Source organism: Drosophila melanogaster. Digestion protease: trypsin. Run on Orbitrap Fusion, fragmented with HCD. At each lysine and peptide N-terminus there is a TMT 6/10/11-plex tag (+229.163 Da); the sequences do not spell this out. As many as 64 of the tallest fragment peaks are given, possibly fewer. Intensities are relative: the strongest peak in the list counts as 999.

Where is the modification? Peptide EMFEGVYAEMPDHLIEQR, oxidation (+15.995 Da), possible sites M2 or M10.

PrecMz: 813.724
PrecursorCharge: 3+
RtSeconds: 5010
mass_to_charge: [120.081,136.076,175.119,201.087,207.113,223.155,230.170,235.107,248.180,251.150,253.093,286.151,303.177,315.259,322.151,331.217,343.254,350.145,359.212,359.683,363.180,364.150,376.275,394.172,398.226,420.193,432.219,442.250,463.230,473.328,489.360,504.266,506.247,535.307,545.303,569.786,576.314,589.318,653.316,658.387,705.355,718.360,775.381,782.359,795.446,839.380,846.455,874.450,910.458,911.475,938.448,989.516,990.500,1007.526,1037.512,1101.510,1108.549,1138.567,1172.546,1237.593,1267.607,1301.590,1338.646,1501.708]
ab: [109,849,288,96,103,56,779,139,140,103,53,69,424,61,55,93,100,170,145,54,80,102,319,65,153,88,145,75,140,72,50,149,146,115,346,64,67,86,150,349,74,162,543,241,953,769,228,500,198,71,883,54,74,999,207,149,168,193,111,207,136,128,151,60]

The modification is assigned to M2: EM(ox)FEGVYAEMPDHLIEQR. M2 fits b4 at 782.359, b5 at 839.380 and b6 at 938.448; the alternative, M10, fails to.

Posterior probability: 0.99
Peak labels:
120.081 F immonium
136.076 Y immonium
175.119 y1
201.087 AE internal
207.113 YA-CO internal
223.155 HL-CO internal
230.170 cleaved tag
235.107 YA internal
251.150 HL internal
253.093 DH internal
286.151 y2-NH3
303.177 y2
331.217 a1
350.145 PDH internal
359.212 b1
364.150 YAE internal
398.226 y6++
432.219 y3
442.250 b2-CH4SO
463.230 PDHL internal
504.266 y8++
506.247 b2
545.303 y4
569.786 y9++
576.314 PDHLI internal
589.318 b3-CH4SO
653.316 b3
658.387 y5
705.355 PDHLIE internal
718.360 b4-CH4SO
775.381 b5-CH4SO
782.359 b4
795.446 y6
839.380 b5
874.450 b6-CH4SO
910.458 a6
938.448 b6
989.516 y8-H2O
990.500 y8-NH3
1007.526 y8
1037.512 b7-CH4SO
1101.510 b7
1108.549 b8-CH4SO
1138.567 y9
1172.546 b8
1237.593 b9-CH4SO
1267.607 y10
1301.590 b9
1338.646 y11
1501.708 y12